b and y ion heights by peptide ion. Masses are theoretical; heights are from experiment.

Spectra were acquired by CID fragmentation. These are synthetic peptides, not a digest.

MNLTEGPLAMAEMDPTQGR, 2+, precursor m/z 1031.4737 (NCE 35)
359.175 30 b(3)
360.199 10 y(3)
460.222 40 b(4)
461.247 20 y(4)
558.299 949 y(5)
589.265 90 b(5)
646.286 60 b(6)
660.308 120 y(12)^2
673.326 340 y(6)
708.834 40 y(13)^2
737.345 30 y(14)^2
743.339 20 b(7)
801.866 80 y(15)^2
804.367 330 y(7)
852.390 260 y(16)^2
856.423 100 b(8)
908.932 320 y(17)^2
927.460 410 b(9)
933.409 400 y(8)
965.953 50 y(18)^2
1004.447 949 y(9)
1058.501 270 b(10)
1129.538 170 b(11)
1135.487 999 y(10)
1206.524 390 y(11)
1258.581 170 b(12)
1319.608 50 y(12)
1389.621 170 b(13)
1416.661 470 y(13)
1473.682 819 y(14)
1504.648 539 b(14)
1601.701 30 b(15)
1602.725 170 y(15)
1702.749 30 b(16)
1703.773 90 y(16)
1816.857 10 y(17)
1830.807 110 b(17)
1887.828 20 b(18)

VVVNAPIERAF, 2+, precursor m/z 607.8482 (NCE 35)
199.144 80 b(2)
237.123 20 y(2)
298.213 60 b(3)
366.706 20 y(6)^2
393.224 90 y(3)
402.224 30 y(7)^2
412.255 80 b(4)
459.246 10 y(8)^2
483.293 310 b(5)
489.790 170 b(9)^2
508.780 410 y(9)^2
522.267 80 y(4)
525.309 330 b(10)^2
558.314 70 y(10)^2
580.345 50 b(6)
635.351 20 y(5)
693.429 40 b(7)
732.404 999 y(6)
803.441 230 y(7)
822.472 40 b(8)
917.484 320 y(8)
978.573 40 b(9)
1016.552 260 y(9)
1049.610 30 b(10)

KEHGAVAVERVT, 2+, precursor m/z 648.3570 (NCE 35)
258.145 40 b(2)
375.235 100 y(3)
395.204 150 b(3)
396.722 40 b(8)^2
452.225 60 b(4)
461.243 10 b(9)^2
504.278 180 y(4)
519.788 999 y(10)^2
523.262 140 b(5)
539.294 190 b(10)^2
584.309 160 y(11)^2
588.828 410 b(11)^2
603.346 150 y(5)
622.331 190 b(6)
674.383 350 y(6)
693.368 30 b(7)
773.452 230 y(7)
792.436 100 b(8)
844.489 160 y(8)
901.510 460 y(9)
921.479 130 b(9)
1038.569 220 y(10)
1077.580 20 b(10)
1167.612 90 y(11)

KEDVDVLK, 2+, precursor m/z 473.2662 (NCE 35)
147.113 150 y(1)
258.145 60 b(2)
260.197 140 y(2)
287.184 20 y(5)^2
294.137 20 b(5)^2
343.671 10 b(6)^2
344.697 10 y(6)^2
359.265 659 y(3)
373.172 160 b(3)
400.213 40 b(7)^2
409.219 180 y(7)^2
573.361 210 y(5)
587.267 420 b(5)
686.336 170 b(6)
688.388 420 y(6)
799.420 480 b(7)
817.430 999 y(7)

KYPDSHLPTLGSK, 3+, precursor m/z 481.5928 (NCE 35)
292.166 50 b(2)
301.679 90 y(6)^2
358.221 40 y(7)^2
364.672 270 b(6)^2
404.250 20 y(4)
421.214 360 b(7)^2
426.751 10 y(8)^2
469.740 30 b(8)^2
470.267 999 y(9)^2
504.245 300 b(4)
505.298 70 y(5)
527.780 10 y(10)^2
576.306 430 y(11)^2
576.806 170 b(10)^2
591.277 10 b(5)
602.351 689 y(6)
648.833 60 b(12)^2
657.838 330 y(12)^2
715.435 110 y(7)
728.336 150 b(6)
841.420 40 b(7)

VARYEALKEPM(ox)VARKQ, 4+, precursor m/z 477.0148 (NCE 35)
301.193 22 y(5)^2
310.164 44 b(5)^2
345.682 44 b(6)^2
368.206 67 y(9)^3
386.549 89 b(10)^3
405.901 67 y(10)^3
423.237 377 y(7)^2
429.580 422 y(11)^3
431.272 44 y(3)
435.560 67 b(11)^3
466.272 89 b(8)^2
468.583 200 b(12)^3
487.758 67 y(8)^2
502.310 155 y(4)
530.793 244 b(9)^2
544.296 44 b(14)^3
551.805 400 y(9)^2
579.319 244 b(10)^2
586.994 400 b(15)^3
601.378 111 y(5)
602.661 999 y(15)^3
608.348 155 y(10)^2
619.320 244 b(5)
643.866 89 y(11)^2
652.837 111 b(11)^2
690.357 155 b(6)
803.441 155 b(7)
845.466 44 y(7)

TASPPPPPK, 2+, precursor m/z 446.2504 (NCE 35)
173.092 170 b(2)
244.166 20 y(2)
260.124 170 b(3)
268.166 10 y(5)^2
316.692 210 y(6)^2
341.218 20 y(3)
360.208 999 y(7)^2
438.271 60 y(4)
535.324 50 y(5)
551.282 20 b(6)
632.377 380 y(6)
719.409 390 y(7)

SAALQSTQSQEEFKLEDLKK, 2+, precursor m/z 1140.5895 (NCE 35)
343.198 70 b(4)
388.292 240 y(3)
471.256 100 b(5)
503.319 230 y(4)
558.288 70 b(6)
632.361 270 y(5)
659.336 50 b(7)
703.880 20 y(11)^2
745.445 529 y(6)
747.396 60 y(12)^2
768.370 10 b(14)^2
787.394 160 b(8)
811.425 40 y(13)^2
861.949 80 y(14)^2
873.540 450 y(7)
874.427 320 b(9)
889.434 70 b(16)^2
905.465 220 y(15)^2
946.947 110 b(17)^2
969.494 310 y(16)^2
1002.485 210 b(10)
1003.489 310 b(18)^2
1020.609 420 y(8)
1026.036 270 y(17)^2
1061.555 310 y(18)^2
1067.537 180 b(19)^2
1131.528 999 b(11)
1149.651 100 y(9)
1260.570 210 b(12)
1278.694 260 y(10)
1406.753 80 y(11)
1407.639 250 b(13)
1493.785 649 y(12)
1535.734 140 b(14)
1621.843 110 y(13)
1648.818 280 b(15)
1722.891 160 y(14)
1777.860 230 b(16)
1809.923 280 y(15)
1892.887 719 b(17)
1937.981 30 y(16)

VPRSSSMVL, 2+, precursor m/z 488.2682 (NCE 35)
231.170 90 y(2)
353.230 20 b(3)
373.187 230 b(7)^2
422.721 999 b(8)^2
438.734 40 y(8)^2
527.294 10 b(5)
614.326 20 b(6)
745.366 549 b(7)
844.435 250 b(8)

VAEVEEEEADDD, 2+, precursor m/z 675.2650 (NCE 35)
249.072 130 y(2)
300.155 180 b(3)
364.099 120 y(3)
399.224 100 b(4)
435.136 190 y(4)
528.266 270 b(5)
564.178 280 y(5)
657.309 999 b(6)
693.221 190 y(6)
786.352 340 b(7)
822.264 150 y(7)
915.394 310 b(8)
951.306 140 y(8)
986.431 320 b(9)
1050.375 30 y(9)
1101.458 200 b(10)
1216.485 110 b(11)

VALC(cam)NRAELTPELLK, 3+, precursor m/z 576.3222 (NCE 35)
171.113 30 b(2)
284.197 20 b(3)
357.689 20 b(6)^2
373.281 20 y(3)
393.208 20 b(7)^2
444.228 30 b(4)
457.729 80 b(8)^2
514.271 80 b(9)^2
558.270 50 b(5)
564.795 60 b(10)^2
599.376 120 y(5)
642.370 110 y(11)^2
700.424 70 y(6)
714.372 10 b(6)
722.385 240 y(12)^2
778.927 999 y(13)^2
813.508 70 y(7)
814.445 300 y(14)^2
914.451 20 b(8)
942.551 30 y(8)
1013.588 10 y(9)